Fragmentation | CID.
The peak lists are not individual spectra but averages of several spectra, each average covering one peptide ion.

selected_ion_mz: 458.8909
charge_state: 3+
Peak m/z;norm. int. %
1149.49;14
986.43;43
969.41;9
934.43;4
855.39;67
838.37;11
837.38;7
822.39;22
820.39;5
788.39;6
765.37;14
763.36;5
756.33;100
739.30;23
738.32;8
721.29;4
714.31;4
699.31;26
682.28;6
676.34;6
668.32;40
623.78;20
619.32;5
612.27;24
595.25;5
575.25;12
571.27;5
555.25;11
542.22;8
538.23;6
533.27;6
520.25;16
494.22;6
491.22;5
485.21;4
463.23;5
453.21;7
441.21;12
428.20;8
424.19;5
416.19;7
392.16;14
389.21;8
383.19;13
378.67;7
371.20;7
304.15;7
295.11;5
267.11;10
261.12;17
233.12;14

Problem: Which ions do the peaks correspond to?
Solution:
304.15 y2
441.21 y3
555.25 y4
612.27 y5
699.31 y6
756.33 y7
378.67 y7²⁺
855.39 y8
428.20 y8²⁺
986.43 y9
1149.49 y10
575.25 y10²⁺
623.78 y11²⁺
416.19 y11³⁺
389.21 b3
520.25 b4
619.32 b5
676.34 b6
763.36 b7
820.39 b8
934.43 b9
424.19 y3-NH3
538.23 y4-NH3
595.25 y5-NH3
682.28 y6-NH3
738.32 y7-H2O
739.30 y7-NH3
837.38 y8-H2O
838.37 y8-NH3
969.41 y9-NH3
485.21 y9-NH3²⁺
371.20 b3-H2O
453.21 p-NH3³⁺
233.12 internal PY-CO
261.12 internal PY
267.11 internal YM-CO
295.11 internal YM
392.16 internal PYM
491.22 internal PYMV

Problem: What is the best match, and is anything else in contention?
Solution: KPYMVGSGNHER - 0.99